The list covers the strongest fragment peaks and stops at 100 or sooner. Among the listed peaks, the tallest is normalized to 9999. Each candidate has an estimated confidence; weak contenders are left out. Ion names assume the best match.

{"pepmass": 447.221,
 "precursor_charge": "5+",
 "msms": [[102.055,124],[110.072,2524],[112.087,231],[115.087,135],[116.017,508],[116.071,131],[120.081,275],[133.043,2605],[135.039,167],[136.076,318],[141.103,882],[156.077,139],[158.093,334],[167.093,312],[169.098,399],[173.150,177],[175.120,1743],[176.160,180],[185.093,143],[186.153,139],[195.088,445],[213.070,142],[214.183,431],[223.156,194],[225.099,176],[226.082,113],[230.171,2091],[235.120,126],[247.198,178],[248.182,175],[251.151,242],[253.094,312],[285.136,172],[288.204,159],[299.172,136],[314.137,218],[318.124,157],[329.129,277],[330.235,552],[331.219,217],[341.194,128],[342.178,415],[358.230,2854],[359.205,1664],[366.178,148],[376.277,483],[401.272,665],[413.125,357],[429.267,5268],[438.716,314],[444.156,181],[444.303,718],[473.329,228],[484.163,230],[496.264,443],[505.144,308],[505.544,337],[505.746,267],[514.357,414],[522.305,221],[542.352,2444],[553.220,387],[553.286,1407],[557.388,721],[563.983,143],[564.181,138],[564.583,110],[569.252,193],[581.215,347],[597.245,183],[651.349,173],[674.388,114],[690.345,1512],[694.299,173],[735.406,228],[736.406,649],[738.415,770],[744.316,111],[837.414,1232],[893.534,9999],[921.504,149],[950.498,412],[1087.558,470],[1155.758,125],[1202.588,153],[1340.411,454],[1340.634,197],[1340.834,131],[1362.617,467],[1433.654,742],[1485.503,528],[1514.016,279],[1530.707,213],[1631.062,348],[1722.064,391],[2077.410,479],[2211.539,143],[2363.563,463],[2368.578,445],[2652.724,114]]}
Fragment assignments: [(110.07, "immonium H"), (112.09, "immonium R-17"), (120.08, "immonium F"), (133.04, "immonium C(cam)"), (141.10, "internal-PA-28"), (158.09, "y1-17"), (167.09, "internal-HG-28"), (169.10, "internal-PA"), (175.12, "y1"), (185.09, "internal-PS"), (195.09, "internal-HG"), (223.16, "internal-HL-28"), (225.10, "internal-DH-28"), (230.17, "cleaved tag"), (235.12, "internal-HP"), (251.15, "internal-HL"), (253.09, "internal-DH"), (285.14, "internal-FH"), (329.13, "internal-C[Carbamidomethyl]PA"), (330.24, "a1"), (341.19, "y3-18"), (342.18, "y3-17"), (358.23, "b1"), (359.21, "y3"), (366.18, "internal-DHL"), (401.27, "a2"), (413.13, "internal-C[Carbamidomethyl]DH"), (429.27, "b2"), (444.16, "internal-PAC[Carbamidomethyl]D"), (484.16, "internal-AC[Carbamidomethyl]DH"), (496.26, "y4"), (514.36, "a3"), (542.35, "b3"), (553.29, "y5"), (581.22, "internal-PAC[Carbamidomethyl]DH"), (690.35, "y6"), (694.30, "internal-PAC[Carbamidomethyl]DHL"), (837.41, "y7"), (950.50, "y8"), (1087.56, "y9"), (1202.59, "y10"), (1362.62, "y11"), (1433.65, "y12"), (1530.71, "y13")]
Plausible peptides: {"[TMT6plex]-QALC[Carbamidomethyl]PAC[Carbamidomethyl]DHLFHGHPSR": "99%"}
Modified residues: a TMT 6/10/11-plex tag on the N-terminus, carbamidomethylation on C4 and carbamidomethylation on C7
Formula: C93[13C]4H147N30[15N]O26S2
Intensity explained: 59%
Backbone bonds with an ion: 15 of 16
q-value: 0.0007
Observed mass: 2231.069 Da
Order taken from the database: P15-S16

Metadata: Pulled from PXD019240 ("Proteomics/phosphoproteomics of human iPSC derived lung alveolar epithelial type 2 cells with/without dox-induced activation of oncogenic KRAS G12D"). The material is from Homo sapiens. Sample details: strain: iPSC line with NKX2-1 GFP and SFTPC tdTomato reporters; material: iPSC-derived alveolar epithelial type 2 cells; genotype: doxycycline-inducible KRAS G12D in AAVS1; extract: whole proteome; tmt mix: doxycycline vs vehicle. Enzymatic digestion was performed using trypsin. The mass spectrometer used for acquisition was Q Exactive HF-X. Processing: isotope clusters collapsed and converted to charge 1; other peaks left as measured.